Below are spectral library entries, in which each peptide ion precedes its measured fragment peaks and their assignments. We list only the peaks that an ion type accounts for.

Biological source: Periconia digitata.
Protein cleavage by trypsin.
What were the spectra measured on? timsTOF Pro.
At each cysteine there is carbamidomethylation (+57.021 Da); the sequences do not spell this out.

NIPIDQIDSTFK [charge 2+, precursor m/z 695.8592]
[1163.589,1000] "y10+", [953.456,119] "y8+",
[1066.541,48] "y9+", [1276.672,22] "y11+",
[597.279,19] "y5+", [838.428,19] "y7+",
[664.324,12] "b6-NH3+", [682.339,11] "internal-PIDQID"
Certainty: confident